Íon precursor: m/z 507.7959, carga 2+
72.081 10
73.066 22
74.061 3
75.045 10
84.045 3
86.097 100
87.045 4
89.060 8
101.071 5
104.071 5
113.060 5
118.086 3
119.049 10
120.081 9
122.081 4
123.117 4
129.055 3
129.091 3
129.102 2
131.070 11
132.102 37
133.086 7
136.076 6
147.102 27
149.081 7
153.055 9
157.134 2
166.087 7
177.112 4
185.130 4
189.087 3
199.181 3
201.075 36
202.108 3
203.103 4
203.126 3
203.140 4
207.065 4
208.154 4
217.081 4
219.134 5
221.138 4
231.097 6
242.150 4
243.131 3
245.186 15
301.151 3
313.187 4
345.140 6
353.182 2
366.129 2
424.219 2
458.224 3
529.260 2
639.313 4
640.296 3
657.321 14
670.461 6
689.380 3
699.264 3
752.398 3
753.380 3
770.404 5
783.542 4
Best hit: SEQLQALLL [99%]
PTMs: none
Formula: C45H79N11O15
Mass error: +1.5 ppm
Intensity explained: 41%
Bonds covered: 6 of 8
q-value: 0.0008
Source protein: Protein mono-ADP-ribosyltransferase PARP4 (PARP4, Q9UKK3)
Residues: 242-250
Annotated peaks:
72.081 10 = none
73.066 22 = none
74.061 3 = none
75.045 10 = none
84.045 3 = imm. E-H2O
86.097 100 = imm. L/I
87.045 4 = none
89.060 8 = none
101.071 5 = imm. Q
104.071 5 = none
113.060 5 = none
118.086 3 = none
119.049 10 = none
120.081 9 = none
122.081 4 = none
123.117 4 = none
129.055 3 = none
129.091 3 = none
129.102 2 = none
131.070 11 = none
132.102 37 = y1
133.086 7 = none
136.076 6 = none
147.102 27 = none
149.081 7 = none
153.055 9 = none
157.134 2 = none
166.087 7 = none
177.112 4 = none
185.130 4 = none
189.087 3 = a2
199.181 3 = none
201.075 36 = none
202.108 3 = none
203.103 4 = none
203.126 3 = none
203.140 4 = none
207.065 4 = none
208.154 4 = none
217.081 4 = b2
219.134 5 = none
221.138 4 = none
231.097 6 = none
242.150 4 = none
243.131 3 = none
245.186 15 = y2
301.151 3 = none
313.187 4 = int. LQA
345.140 6 = b3
353.182 2 = none
366.129 2 = none
424.219 2 = none
458.224 3 = b4
529.260 2 = none
639.313 4 = b6-H2O
640.296 3 = b6-NH3
657.321 14 = b6
670.461 6 = none
689.380 3 = none
699.264 3 = none
752.398 3 = b7-H2O
753.380 3 = b7-NH3
770.404 5 = b7
783.542 4 = none

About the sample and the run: The sample was obtained from Homo sapiens. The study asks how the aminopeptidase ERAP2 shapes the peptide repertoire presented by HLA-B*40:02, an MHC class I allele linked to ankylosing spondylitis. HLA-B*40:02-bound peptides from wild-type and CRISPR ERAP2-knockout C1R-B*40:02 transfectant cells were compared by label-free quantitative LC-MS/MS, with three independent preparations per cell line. The sample: strain: HMy2.C1R transfected with HLA-B*40:02; material: B lymphoblastoid cells; extract: HLA class I-bound peptides (W6/32 immunoaffinity, acid elution). Enzyme: none (no digestion step). Which instrument and fragmentation? Q Exactive and HCD.